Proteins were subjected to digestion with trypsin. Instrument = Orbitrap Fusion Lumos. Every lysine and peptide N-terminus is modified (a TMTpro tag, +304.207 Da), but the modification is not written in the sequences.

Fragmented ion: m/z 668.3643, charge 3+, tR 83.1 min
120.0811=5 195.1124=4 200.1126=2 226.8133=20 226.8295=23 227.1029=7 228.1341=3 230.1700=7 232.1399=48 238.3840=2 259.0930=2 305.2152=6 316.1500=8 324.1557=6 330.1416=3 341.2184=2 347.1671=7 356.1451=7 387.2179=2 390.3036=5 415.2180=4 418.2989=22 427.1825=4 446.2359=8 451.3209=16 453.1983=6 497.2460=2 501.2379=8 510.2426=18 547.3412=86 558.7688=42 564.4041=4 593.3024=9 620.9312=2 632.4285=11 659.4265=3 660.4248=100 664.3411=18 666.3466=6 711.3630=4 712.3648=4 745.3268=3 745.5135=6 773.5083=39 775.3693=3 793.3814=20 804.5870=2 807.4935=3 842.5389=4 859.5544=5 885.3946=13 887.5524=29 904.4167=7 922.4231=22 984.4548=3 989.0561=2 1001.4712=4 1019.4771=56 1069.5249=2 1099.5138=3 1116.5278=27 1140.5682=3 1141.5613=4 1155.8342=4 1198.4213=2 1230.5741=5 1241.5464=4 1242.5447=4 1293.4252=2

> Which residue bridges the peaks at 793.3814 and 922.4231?
Gap of 129.0417 observed, consistent with residue mass 129.0426 for glutamate (E).

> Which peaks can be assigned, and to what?
660.42  b3
547.34  b2
1019.48  y9
232.14  y2
558.77  y10^2+
773.51  b4
887.55  b5
1116.53  y10
922.42  y8
418.30  b1
793.38  y7
664.34  y6
510.24  y9^2+
632.43  a3
593.30  y5
501.24  y9-H2O^2+
446.24  y4
227.10  int. PE
904.42  y8-H2O
356.15  int. PEE
347.17  y3
305.22  cleaved tag
453.20  y8-NH3^2+
745.51  a4
324.16  int. PPE
390.30  a1
1230.57  y11
859.55  a5
120.08  immonium F
1001.47  y9-H2O
427.18  int. PEEA
195.11  int. PP
1099.51  y10-NH3
775.37  y7-H2O
330.14  y3-NH3
228.13  int. IN
341.22  int. LIN
259.09  int. EE

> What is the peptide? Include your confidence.
LELINPPEEAFVDGR - very high

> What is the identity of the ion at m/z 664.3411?
m/z 664.3411 = y6; the last 6 residues (AFVDGR), charge 1+.

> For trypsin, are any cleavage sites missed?
Zero missed sites.

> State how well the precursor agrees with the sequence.
+0.7 ppm, based on a calculated m/z of 668.3638.

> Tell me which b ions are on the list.
b1, b2, b3, b4 and b5.